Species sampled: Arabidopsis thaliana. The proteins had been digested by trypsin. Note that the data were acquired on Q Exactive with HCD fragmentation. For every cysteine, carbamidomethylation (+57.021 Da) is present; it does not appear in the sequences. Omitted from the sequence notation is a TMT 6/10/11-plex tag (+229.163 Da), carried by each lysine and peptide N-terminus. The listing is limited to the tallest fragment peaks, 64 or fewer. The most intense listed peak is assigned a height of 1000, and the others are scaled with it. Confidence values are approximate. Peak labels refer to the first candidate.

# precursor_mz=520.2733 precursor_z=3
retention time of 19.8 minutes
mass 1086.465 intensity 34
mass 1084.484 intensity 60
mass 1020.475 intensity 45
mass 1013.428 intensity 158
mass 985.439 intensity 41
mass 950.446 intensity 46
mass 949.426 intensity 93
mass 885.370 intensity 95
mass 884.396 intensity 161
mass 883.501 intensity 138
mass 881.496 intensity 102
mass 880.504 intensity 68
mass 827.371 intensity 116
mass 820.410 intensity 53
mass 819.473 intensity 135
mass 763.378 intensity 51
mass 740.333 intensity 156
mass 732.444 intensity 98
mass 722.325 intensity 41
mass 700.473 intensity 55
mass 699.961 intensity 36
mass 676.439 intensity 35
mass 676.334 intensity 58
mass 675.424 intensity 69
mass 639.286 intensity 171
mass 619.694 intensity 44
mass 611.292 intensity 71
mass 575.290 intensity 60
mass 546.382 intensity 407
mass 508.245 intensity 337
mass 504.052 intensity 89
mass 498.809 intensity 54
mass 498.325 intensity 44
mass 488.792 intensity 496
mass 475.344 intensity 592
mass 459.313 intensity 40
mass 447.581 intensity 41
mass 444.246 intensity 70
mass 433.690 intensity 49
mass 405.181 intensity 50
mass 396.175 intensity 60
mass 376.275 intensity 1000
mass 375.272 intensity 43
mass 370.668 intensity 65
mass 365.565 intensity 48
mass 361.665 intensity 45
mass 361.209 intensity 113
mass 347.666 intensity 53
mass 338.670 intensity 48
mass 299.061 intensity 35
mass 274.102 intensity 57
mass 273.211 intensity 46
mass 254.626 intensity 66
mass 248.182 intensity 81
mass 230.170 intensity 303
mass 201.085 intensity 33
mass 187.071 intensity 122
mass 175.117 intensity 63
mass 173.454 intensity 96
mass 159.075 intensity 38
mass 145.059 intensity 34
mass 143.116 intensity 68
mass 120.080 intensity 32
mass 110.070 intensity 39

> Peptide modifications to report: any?
Yes, the following: oxidation on M2.

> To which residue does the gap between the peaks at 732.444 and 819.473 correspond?
The residue mass of serine (S) is 87.032, which matches the gap of 87.029.

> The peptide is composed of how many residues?
10 residues.

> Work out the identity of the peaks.
376.275 = y1, 475.344 = y2, 546.382 = y3, 675.424 = y4, 732.444 = y5, 819.473 = y6, 361.209 = b1, 508.245 = b2, 639.286 = b3, 740.333 = b4, 827.371 = b5, 884.396 = b6, 1013.428 = b7, 444.246 = b2-CH4SO, 575.290 = b3-CH4SO, 676.334 = b4-CH4SO, 722.325 = b4-H2O, 949.426 = b7-CH4SO, 1020.475 = b8-CH4SO, 611.292 = a3, 985.439 = a7, 145.059 = int(SG), 159.075 = int(GE-CO), 187.071 = int(GE), 201.085 = int(EA), 274.102 = int(SGE), 230.170 = intact tag

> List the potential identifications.
- MM[Oxidation]MTSGEAVK (confidence 95%)
- M[Oxidation]MMTSGEAVK (confidence 5%)
The doubt is over which residue is modified.

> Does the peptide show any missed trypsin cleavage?
No missed cleavages.

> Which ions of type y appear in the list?
y1, y2, y3, y4, y5 and y6.